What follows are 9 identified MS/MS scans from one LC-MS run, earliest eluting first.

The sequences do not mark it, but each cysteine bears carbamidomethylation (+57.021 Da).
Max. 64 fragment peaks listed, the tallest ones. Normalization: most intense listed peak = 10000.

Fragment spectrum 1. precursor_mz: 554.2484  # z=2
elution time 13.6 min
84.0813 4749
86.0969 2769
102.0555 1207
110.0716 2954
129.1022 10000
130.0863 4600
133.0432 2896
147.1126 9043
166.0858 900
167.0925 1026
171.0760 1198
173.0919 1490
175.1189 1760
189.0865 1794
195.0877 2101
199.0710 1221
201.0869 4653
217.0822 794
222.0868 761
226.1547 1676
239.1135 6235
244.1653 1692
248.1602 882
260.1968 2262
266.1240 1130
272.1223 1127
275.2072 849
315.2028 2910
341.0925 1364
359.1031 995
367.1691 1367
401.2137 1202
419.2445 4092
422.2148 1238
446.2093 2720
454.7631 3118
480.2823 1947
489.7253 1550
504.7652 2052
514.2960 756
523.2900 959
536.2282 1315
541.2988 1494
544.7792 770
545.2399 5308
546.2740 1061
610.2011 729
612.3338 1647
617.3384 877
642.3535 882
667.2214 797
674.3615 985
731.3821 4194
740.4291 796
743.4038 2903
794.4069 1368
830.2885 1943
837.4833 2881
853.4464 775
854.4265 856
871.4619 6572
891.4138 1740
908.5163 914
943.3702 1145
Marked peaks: y1 = 147.1126, y2 = 260.1968, y4 = 480.2823, y5 = 617.3384, y6 = 674.3615, y7 = 731.3821, y8 = 891.4138, y8²⁺ = 446.2093, y9²⁺ = 489.7253, b2 = 217.0822, y1-H2O = 129.1022, y1-NH3 = 130.0863, b2-H2O = 199.0710, b3-H2O = 359.1031, b6-H2O = 610.2011, b7-H2O = 667.2214, b8-H2O = 830.2885, b9-H2O = 943.3702, a1 = 102.0555, a2 = 189.0865, prec-H2O²⁺ = 545.2399, K-NH3 immonium = 84.0813, L/I immonium = 86.0969, H immonium = 110.0716, C(cam) immonium = 133.0432
Peptide call: ESCGGHGYLK
Estimated probability: 99%
Bonds covered: 8 of 9
Precursor neutral mass: 1106.482 Da
Probable co-eluting peptide: AEAPKAPEPAK/2 at m/z 554.80, with b2 = 201.0869, b3 = 272.1223, y3 = 315.2028, y5 = 541.2988, y6 = 612.3338, y7 = 740.4291, b8 = 794.4069, y8 = 837.4833, y9 = 908.5163

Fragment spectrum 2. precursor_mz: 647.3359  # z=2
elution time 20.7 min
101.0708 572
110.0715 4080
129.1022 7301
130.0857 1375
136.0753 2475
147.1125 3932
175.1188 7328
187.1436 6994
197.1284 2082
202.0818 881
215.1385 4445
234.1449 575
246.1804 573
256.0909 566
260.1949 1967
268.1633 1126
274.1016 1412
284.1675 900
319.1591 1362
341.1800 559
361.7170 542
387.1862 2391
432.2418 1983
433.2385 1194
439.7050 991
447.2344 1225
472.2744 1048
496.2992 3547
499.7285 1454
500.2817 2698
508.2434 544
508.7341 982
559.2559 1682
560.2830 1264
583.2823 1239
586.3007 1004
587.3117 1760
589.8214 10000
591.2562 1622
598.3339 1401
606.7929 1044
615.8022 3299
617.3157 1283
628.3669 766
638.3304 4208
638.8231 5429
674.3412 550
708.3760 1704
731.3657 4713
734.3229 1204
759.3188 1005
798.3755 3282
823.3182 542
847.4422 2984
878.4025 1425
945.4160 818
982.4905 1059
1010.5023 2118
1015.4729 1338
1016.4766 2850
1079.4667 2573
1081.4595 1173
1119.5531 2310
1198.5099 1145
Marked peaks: y1 = 175.1188, y4 = 496.2992, y6 = 708.3760, y11²⁺ = 589.8214, b6 = 586.3007, b8 = 798.3755, b10 = 982.4905, b11 = 1119.5531, b11²⁺ = 560.2830, y7-NH3 = 847.4422, a3 = 202.0818, prec-H2O²⁺ = 638.3304, prec-NH3²⁺ = 638.8231, H immonium = 110.0715
Peptide call: DGGLSRPDAIHR
Estimated probability: 90%
Bonds covered: 5 of 11
Precursor neutral mass: 1292.657 Da

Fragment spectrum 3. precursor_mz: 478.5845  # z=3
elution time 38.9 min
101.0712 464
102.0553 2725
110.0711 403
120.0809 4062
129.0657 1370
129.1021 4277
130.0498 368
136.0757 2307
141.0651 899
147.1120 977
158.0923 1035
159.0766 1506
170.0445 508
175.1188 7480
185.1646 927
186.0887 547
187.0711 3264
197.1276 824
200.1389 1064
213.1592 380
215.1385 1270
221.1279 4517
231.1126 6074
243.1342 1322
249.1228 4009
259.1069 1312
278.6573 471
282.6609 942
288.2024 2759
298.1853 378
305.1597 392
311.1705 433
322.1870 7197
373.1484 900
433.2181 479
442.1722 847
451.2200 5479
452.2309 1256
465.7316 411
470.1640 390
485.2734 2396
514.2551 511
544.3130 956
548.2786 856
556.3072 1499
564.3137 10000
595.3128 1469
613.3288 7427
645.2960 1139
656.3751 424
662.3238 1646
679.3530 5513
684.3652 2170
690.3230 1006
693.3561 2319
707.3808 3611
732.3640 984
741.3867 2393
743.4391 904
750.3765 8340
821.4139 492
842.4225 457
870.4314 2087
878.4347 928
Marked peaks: y1 = 175.1188, y2 = 322.1870, y4 = 564.3137, y4²⁺ = 282.6609, y5 = 693.3561, y6 = 750.3765, y7 = 821.4139, y8 = 878.4347, b2 = 200.1389, b5 = 485.2734, b6 = 556.3072, b6²⁺ = 278.6573, b7 = 613.3288, b8 = 684.3652, b9 = 741.3867, b10 = 870.4314, y1-NH3 = 158.0923, y2-NH3 = 305.1597, y3-H2O = 433.2181, y6-H2O = 732.3640, b3-H2O = 311.1705, b7-H2O = 595.3128, a8 = 656.3751, internal GA-CO = 101.0712, internal GA = 129.0657, internal GE-CO = 159.0766, internal GAG = 186.0887, internal GE = 187.0711, internal EL-CO = 215.1385, internal EL = 243.1342, E immonium = 102.0553, F immonium = 120.0809
Peptide call: KAEVGAGAGELEFR
Estimated probability: 99%
Bonds covered: 9 of 13
Precursor neutral mass: 1432.732 Da

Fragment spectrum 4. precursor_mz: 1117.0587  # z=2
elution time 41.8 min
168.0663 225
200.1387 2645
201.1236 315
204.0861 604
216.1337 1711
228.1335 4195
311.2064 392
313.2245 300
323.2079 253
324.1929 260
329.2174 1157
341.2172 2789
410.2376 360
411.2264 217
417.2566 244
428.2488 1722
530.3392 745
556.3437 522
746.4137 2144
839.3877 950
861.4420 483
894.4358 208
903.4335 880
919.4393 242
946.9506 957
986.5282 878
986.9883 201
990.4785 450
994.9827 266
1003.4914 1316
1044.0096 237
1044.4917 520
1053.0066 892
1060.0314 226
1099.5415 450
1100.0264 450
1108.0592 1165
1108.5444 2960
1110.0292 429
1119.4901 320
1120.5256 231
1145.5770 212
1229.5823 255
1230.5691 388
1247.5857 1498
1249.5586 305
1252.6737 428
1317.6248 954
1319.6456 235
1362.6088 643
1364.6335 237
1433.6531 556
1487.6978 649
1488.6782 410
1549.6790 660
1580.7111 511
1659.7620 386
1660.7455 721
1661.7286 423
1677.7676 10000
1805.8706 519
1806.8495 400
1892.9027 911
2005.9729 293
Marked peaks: y3 = 417.2566, y4 = 530.3392, y6 = 746.4137, y7 = 861.4420, y8 = 990.4785, y10 = 1247.5857, y11 = 1362.6088, y12 = 1433.6531, y13 = 1580.7111, y14 = 1677.7676, y14²⁺ = 839.3877, y15 = 1805.8706, y15²⁺ = 903.4335, y16 = 1892.9027, y16²⁺ = 946.9506, y17 = 2005.9729, y17²⁺ = 1003.4914, y18²⁺ = 1060.0314, b2 = 228.1335, b3 = 341.2172, b4 = 428.2488, b5 = 556.3437, b9 = 986.5282, b13 = 1487.6978, b17²⁺ = 986.9883, b18²⁺ = 1044.0096, y10-H2O = 1229.5823, y14-H2O = 1659.7620, y14-NH3 = 1660.7455, y15-H2O²⁺ = 894.4358, y17-NH3²⁺ = 994.9827, b3-H2O = 323.2079, b3-NH3 = 324.1929, b4-H2O = 410.2376, b4-NH3 = 411.2264, a2 = 200.1387, a3 = 313.2245, prec-H2O²⁺ = 1108.0592, prec-NH3²⁺ = 1108.5444, internal LS = 201.1236, internal SK = 216.1337, internal LSK-H2O = 311.2064, internal LSK = 329.2174
Peptide call: NILSKPFADQEEDSEIRNK
Estimated probability: 99%
Bonds covered: 16 of 18
Precursor neutral mass: 2232.103 Da

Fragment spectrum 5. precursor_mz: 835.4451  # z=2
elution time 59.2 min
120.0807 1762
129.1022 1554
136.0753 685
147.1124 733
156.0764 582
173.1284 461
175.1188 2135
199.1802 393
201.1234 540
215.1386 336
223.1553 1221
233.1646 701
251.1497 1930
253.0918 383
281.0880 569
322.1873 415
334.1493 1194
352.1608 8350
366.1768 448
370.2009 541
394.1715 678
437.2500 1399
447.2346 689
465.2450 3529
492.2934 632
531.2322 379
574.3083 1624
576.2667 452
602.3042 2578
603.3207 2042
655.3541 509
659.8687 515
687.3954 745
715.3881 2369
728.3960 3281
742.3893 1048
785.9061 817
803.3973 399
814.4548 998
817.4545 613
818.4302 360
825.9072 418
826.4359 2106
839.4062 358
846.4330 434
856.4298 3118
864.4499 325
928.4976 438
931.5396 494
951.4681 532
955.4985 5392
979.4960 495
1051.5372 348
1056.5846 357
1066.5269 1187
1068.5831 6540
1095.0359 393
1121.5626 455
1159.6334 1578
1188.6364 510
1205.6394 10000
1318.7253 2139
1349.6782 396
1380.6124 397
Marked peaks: y1 = 175.1188, y2 = 322.1873, y4 = 492.2934, y5 = 655.3541, y6 = 742.3893, y7 = 856.4298, y8 = 955.4985, y9 = 1068.5831, y10 = 1205.6394, y10²⁺ = 603.3207, y11 = 1318.7253, y11²⁺ = 659.8687, y12²⁺ = 728.3960, y13²⁺ = 785.9061, b3 = 352.1608, b4 = 465.2450, b5 = 602.3042, b6 = 715.3881, b7 = 814.4548, b8 = 928.4976, y7-NH3 = 839.4062, b3-H2O = 334.1493, b4-H2O = 447.2346, a4 = 437.2500, a5 = 574.3083, a6 = 687.3954, prec-H2O²⁺ = 826.4359, internal HL-CO = 223.1553, internal HL = 251.1497, internal DH = 253.0918, internal DHL = 366.1768, F immonium = 120.0807, Y immonium = 136.0753
Peptide call: VDHLHLVNSYGLFR
Estimated probability: 99%
Bonds covered: 12 of 13
Precursor neutral mass: 1668.876 Da

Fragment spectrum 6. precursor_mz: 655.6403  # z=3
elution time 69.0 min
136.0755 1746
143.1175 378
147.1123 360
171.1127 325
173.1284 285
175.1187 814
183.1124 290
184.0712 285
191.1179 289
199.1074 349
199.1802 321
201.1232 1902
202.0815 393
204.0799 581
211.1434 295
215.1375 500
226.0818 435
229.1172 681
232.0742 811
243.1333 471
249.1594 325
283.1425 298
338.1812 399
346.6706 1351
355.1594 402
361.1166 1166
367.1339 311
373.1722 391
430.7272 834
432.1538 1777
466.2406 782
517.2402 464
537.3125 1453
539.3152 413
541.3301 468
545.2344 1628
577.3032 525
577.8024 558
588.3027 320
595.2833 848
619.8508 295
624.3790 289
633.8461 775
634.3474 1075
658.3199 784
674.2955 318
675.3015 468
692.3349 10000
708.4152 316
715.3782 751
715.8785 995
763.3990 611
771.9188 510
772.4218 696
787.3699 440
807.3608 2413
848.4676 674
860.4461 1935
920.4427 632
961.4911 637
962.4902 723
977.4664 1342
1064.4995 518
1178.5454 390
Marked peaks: y1 = 175.1187, y2 = 338.1812, y3 = 466.2406, y4 = 595.2833, y5 = 692.3349, y5²⁺ = 346.6706, y6 = 807.3608, y7 = 920.4427, y8 = 977.4664, y9 = 1064.4995, y10 = 1178.5454, b2 = 232.0742, b3 = 361.1166, b4 = 432.1538, b5 = 545.2344, b6 = 658.3199, b7 = 787.3699, y5-NH3 = 675.3015, a2 = 204.0799, a5 = 517.2402, internal GL-CO = 143.1175, internal GL = 171.1127, internal NS-H2O = 184.0712, internal LD-CO = 201.1232, internal NS = 202.0815, internal LE-CO = 215.1375, internal LD = 229.1172, internal LE = 243.1333, internal PEQ = 355.1594, internal SGLD = 373.1722, Y immonium = 136.0755
Peptide call: CAEAILENSGLDPEQYR
Estimated probability: 99%
Bonds covered: 15 of 16
Precursor neutral mass: 1963.899 Da

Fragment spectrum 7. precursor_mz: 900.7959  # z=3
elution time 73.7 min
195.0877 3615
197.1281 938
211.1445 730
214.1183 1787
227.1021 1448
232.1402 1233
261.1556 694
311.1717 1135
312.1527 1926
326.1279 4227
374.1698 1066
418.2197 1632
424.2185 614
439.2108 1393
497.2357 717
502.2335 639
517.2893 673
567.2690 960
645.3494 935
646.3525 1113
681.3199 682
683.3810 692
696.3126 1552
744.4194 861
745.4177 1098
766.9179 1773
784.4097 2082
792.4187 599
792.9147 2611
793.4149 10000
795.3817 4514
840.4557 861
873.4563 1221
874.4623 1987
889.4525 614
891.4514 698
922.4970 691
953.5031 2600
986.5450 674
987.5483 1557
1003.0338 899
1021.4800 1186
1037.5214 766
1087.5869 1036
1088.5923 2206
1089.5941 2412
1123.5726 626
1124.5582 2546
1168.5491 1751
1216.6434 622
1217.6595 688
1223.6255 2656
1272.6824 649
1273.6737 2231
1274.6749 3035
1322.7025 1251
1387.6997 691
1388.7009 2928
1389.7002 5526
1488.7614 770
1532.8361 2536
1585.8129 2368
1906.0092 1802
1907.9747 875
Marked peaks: y2 = 261.1556, y3 = 424.2185, y5 = 681.3199, y7 = 922.4970, y8 = 1037.5214, y9 = 1124.5582, y10 = 1223.6255, y11 = 1322.7025, y13 = 1532.8361, y13²⁺ = 766.9179, y14²⁺ = 840.4557, y16 = 1906.0092, y16²⁺ = 953.5031, y17²⁺ = 1003.0338, y20³⁺ = 792.4187, b2 = 195.0877, b3 = 326.1279, b4 = 439.2108, b5 = 567.2690, b6 = 696.3126, b7 = 795.3817, b9 = 1021.4800, b10 = 1168.5491, b9-H2O²⁺ = 502.2335, internal PEF = 374.1698, internal PEFPLV = 683.3810
Peptide call: GHMIQEVPEFPLVVSDKIQEYNK
Estimated probability: 99%
Bonds covered: 16 of 22
Precursor neutral mass: 2699.366 Da

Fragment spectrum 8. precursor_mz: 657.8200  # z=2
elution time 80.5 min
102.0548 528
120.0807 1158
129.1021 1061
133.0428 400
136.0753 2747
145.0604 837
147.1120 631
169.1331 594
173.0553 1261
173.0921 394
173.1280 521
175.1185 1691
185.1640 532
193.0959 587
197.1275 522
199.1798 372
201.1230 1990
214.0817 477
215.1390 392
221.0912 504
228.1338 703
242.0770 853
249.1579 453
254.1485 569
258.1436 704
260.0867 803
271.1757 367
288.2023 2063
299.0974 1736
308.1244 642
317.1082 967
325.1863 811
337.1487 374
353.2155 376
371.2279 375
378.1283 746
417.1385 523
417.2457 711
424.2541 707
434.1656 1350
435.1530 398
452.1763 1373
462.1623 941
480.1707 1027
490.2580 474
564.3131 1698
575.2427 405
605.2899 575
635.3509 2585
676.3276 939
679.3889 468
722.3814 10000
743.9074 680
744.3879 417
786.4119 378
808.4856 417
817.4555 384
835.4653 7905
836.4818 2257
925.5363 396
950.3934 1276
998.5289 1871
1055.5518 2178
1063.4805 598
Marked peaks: y1 = 175.1185, y2 = 288.2023, y3 = 417.2457, y4 = 564.3131, y5 = 635.3509, y6 = 722.3814, y7 = 835.4653, y8 = 998.5289, y9 = 1055.5518, b2 = 173.0553, b3 = 260.0867, b4 = 317.1082, b5 = 480.1707, y2-NH3 = 271.1757, y7-H2O = 817.4555, b3-H2O = 242.0770, b4-H2O = 299.0974, b5-H2O = 462.1623, b6-H2O = 575.2427, a2 = 145.0604, a5 = 452.1763, internal GY-CO = 193.0959, internal GY = 221.0912, internal SGY = 308.1244, E immonium = 102.0548, F immonium = 120.0807, Y immonium = 136.0753
Peptide call: DGSGYLSAFELR
Estimated probability: 99%
Bonds covered: 10 of 11
Precursor neutral mass: 1313.625 Da
Probable co-eluting peptide: ISLGLPVGAVINCADNTGAK/3 at m/z 657.35, with y1 = 147.1120, b2 = 201.1230, b4 = 371.2279, y5 = 490.2580, y6 = 605.2899, y7 = 676.3276, b9 = 808.4856, y9 = 950.3934, y10 = 1063.4805

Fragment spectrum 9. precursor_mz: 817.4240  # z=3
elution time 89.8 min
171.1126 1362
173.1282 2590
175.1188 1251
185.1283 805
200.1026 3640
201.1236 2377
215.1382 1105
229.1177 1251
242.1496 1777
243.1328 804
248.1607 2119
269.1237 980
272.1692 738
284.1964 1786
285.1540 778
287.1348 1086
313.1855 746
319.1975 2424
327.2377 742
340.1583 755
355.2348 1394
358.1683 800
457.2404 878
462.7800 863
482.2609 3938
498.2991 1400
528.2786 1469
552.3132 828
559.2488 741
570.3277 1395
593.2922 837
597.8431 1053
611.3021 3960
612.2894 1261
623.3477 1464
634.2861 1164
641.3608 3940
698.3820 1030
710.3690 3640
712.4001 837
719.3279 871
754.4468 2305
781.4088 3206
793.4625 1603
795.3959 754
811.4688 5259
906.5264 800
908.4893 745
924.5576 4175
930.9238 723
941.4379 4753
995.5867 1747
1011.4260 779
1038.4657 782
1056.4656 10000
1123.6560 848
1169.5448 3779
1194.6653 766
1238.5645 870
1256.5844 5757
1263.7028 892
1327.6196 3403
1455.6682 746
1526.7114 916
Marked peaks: y2 = 248.1607, y3 = 319.1975, y4 = 482.2609, y5 = 611.3021, y6 = 710.3690, y7 = 781.4088, y8 = 941.4379, y9 = 1056.4656, y10 = 1169.5448, y11 = 1256.5844, y12 = 1327.6196, y13 = 1455.6682, y14 = 1526.7114, b2 = 171.1126, b3 = 284.1964, b4 = 355.2348, b6 = 570.3277, b7 = 641.3608, b8 = 754.4468, b9 = 811.4688, b10 = 924.5576, b11 = 995.5867, b12 = 1123.6560, y5-H2O = 593.2922, y9-H2O = 1038.4657, y11-H2O = 1238.5645, y13-H2O²⁺ = 719.3279, b6-H2O = 552.3132, b7-H2O = 623.3477, b9-H2O = 793.4625, b14-H2O = 1263.7028, a4 = 327.2377, internal SL-CO = 173.1282, internal IA = 185.1283, internal QA = 200.1026, internal SL = 201.1236, internal LD = 229.1177, internal GIA = 242.1496, internal ASQ-H2O = 269.1237, internal ASQ = 287.1348, internal QAL = 313.1855
Peptide call: IGIASQALGIAQASLDCAVEYATK
Estimated probability: 99%
Bonds covered: 20 of 23
Precursor neutral mass: 2449.250 Da

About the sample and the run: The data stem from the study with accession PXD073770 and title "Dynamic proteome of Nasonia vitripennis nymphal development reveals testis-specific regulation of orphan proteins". The sample was sourced from Nasonia vitripennis. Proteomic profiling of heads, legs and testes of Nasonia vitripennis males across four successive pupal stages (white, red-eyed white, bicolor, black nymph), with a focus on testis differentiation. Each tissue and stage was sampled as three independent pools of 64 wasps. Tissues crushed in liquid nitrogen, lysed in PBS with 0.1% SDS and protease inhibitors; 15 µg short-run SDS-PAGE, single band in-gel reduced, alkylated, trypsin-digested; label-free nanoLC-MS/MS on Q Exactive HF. Peptides were generated by digestion with trypsin. The data come from Q Exactive HF.